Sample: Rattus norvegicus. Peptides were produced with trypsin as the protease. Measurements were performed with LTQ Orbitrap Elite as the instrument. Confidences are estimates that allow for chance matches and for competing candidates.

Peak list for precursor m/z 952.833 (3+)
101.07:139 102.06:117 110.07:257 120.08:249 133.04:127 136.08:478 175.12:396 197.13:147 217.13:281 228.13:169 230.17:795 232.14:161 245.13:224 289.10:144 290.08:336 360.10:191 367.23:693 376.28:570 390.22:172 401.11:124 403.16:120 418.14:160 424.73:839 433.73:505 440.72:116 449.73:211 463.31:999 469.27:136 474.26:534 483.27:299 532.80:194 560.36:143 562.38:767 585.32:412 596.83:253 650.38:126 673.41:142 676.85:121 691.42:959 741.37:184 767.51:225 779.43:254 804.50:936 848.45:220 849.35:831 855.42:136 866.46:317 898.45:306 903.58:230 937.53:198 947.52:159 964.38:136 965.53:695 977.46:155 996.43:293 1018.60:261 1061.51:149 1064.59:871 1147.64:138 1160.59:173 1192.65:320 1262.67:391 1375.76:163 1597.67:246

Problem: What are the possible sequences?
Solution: (+229.16)-HPSVESVVQC(+57.02)EIDEDVIEVSK(+229.16) (firm)

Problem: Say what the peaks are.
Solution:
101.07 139 imm Q
102.06 117 imm E
110.07 257 imm H
120.08 249 ?
133.04 127 imm C(cam)
136.08 478 ?
175.12 396 ?
197.13 147 ?
217.13 281 ?
228.13 169 internal-VQ
230.17 795 cleaved tag
232.14 161 ?
245.13 224 ?
289.10 144 internal-QC(+57.02)
290.08 336 internal-C(+57.02)E
360.10 191 internal-DED
367.23 693 b1
376.28 570 y1
390.22 172 b5(2+)
401.11 124 ?
403.16 120 internal-C(+57.02)EI
418.14 160 internal-QC(+57.02)E
424.73 839 b6-18(2+)
433.73 505 b6(2+)
440.72 116 ?
449.73 211 ?
463.31 999 y2
469.27 136 ?
474.26 534 b7-18(2+)
483.27 299 b7(2+)
532.80 194 b8(2+)
560.36 143 ?
562.38 767 y3
585.32 412 ?
596.83 253 b9(2+)
650.38 126 b4
673.41 142 y4-18
676.85 121 b10(2+)
691.42 959 y4
741.37 184 b11(2+)
767.51 225 ?
779.43 254 b5
804.50 936 y5
848.45 220 b6-18
849.35 831 ?
855.42 136 b13(2+)
866.46 317 b6
898.45 306 ?
903.58 230 y6
937.53 198 a7
947.52 159 b7-18
964.38 136 ?
965.53 695 b7
977.46 155 b15(2+)
996.43 293 ?
1018.60 261 y7
1061.51 149 ?
1064.59 871 b8
1147.64 138 y8
1160.59 173 ?
1192.65 320 b9
1262.67 391 y9
1375.76 163 y10
1597.67 246 ?

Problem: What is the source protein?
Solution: Spermidine synthase (Srm, M0RCX8), residues 114 to 134 (other genes whose proteins hold it: 1).

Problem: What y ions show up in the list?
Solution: y1, y2, y3, y4, y5, y6, y7, y8, y9 and y10.

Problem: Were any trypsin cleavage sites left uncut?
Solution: It has none.